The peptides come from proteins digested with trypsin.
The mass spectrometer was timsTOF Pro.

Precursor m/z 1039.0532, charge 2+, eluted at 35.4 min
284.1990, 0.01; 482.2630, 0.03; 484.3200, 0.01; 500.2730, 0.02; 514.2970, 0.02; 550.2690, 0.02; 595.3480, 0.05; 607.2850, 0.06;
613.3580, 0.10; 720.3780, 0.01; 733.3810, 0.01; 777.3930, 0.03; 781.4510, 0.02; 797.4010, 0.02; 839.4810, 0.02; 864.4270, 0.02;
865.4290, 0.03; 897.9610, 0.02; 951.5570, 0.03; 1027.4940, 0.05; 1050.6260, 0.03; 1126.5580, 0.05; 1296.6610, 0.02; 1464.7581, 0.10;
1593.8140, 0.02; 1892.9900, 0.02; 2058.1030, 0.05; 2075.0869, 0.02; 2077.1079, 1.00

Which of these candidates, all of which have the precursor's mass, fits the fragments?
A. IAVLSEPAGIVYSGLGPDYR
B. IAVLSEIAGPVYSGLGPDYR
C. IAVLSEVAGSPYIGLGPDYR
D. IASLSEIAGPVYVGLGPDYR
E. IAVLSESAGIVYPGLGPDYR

IAVLSEPAGIVYSGLGPDYR, labeled A.

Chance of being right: 0.99
Peak identities: b3 (284.1990), b5 (484.3200), y4 (550.2690), b6-18 (595.3480), y5 (607.2850), b6 (613.3580), y6 (720.3780), y7 (777.3930), b8 (781.4510), y15^2 (797.4010), y8 (864.4270), b10 (951.5570), y9 (1027.4940), b11 (1050.6260), y10 (1126.5580), y12 (1296.6610), y14 (1464.7581), y15 (1593.8140), y18 (1892.9900), p (2077.1079)